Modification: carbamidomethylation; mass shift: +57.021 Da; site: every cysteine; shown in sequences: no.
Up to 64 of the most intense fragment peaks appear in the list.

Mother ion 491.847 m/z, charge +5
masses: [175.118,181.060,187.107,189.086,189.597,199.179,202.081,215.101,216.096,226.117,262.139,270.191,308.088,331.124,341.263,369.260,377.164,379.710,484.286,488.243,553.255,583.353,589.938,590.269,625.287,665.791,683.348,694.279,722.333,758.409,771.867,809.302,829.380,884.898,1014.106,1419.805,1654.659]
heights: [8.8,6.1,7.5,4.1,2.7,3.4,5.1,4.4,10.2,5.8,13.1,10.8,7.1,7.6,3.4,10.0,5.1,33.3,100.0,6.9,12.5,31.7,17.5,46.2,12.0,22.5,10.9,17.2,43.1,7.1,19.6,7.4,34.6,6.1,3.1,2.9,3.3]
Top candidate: RLVDVSQDVIVREHDCETER
Posterior probability: 0.99
Modified residues: only the fixed ones
Elemental formula: C100H167N33O37S
Monoisotopic mass: 2454.1921 Da
Backbone bonds with an ion: 11 of 19
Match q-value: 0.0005
Neutral mass: 2454.199 Da
Interpreted peaks: [(484.29, "b4"), (722.33, "y11²⁺"), (829.38, "y13²⁺"), (583.35, "b5"), (665.79, "y10²⁺"), (771.87, "y12²⁺"), (694.28, "y5"), (553.26, "y13³⁺"), (270.19, "b2"), (216.10, "int SQ"), (369.26, "b3"), (175.12, "y1"), (331.12, "int SQD"), (187.11, "int VS"), (809.30, "y6"), (488.24, "prec-H2O⁵⁺"), (884.90, "y14-NH3²⁺"), (215.10, "int VD"), (341.26, "a3")]

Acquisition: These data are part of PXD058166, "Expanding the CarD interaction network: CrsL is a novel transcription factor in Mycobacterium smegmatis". The sample originates from Mycolicibacterium smegmatis. Sample conditions: material: cells; genotype: CarD-FLAG; treatment: anhydrotetracycline induction; dose: 1 ng/mL anhydrotetracycline; time: stationary phase (24 h); medium: Middlebrook 7H9 with 0.2% glycerol and 0.05% Tween 80; extract: anti-FLAG immunoprecipitation eluate. enzyme=trypsin. The mass spectrometer used was Orbitrap Fusion Lumos, with HCD as the fragmentation method.